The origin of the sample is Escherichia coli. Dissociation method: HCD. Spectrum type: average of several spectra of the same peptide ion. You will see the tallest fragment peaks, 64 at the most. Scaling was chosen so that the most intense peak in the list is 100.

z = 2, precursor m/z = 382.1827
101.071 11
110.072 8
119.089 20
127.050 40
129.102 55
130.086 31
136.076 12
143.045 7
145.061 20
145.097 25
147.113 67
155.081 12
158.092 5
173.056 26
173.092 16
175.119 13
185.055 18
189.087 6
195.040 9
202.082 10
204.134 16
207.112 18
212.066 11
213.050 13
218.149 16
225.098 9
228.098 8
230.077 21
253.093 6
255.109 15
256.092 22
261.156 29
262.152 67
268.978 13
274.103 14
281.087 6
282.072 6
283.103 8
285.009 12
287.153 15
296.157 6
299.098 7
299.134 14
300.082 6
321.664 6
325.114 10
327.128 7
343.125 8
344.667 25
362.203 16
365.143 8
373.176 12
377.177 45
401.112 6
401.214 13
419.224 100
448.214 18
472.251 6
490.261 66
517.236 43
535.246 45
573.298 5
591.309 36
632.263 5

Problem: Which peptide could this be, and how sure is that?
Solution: GDTAGTGGK
Chance of being right: 99%

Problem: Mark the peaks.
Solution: 129.102: y1-H2O+ | 130.086: y1-NH3+ | 145.061: a2+ | 147.113: y1+ | 173.056: b2+ | 173.092: y4-NH3++ | 204.134: y2+ | 256.092: b3-H2O+ | 261.156: y3+ | 274.103: b3+ | 287.153: y7-H2O++ | 296.157: y7++ | 327.128: b4-H2O+ | 344.667: y8-H2O++ | 362.203: y4+ | 373.176: precursor-H2O++ | 401.214: y5-H2O+ | 419.224: y5+ | 472.251: y6-H2O+ | 490.261: y6+ | 573.298: y7-H2O+ | 591.309: y7+

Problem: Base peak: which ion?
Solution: The ion observed at m/z 419.224 is y5+. It represents the last 5 residues (GTGGK), charge 1+.

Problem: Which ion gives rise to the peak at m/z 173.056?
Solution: Assignment for m/z 173.056: b2+, i.e. the first 2 residues (GD), charge 1+.

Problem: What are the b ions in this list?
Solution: b2 and b3.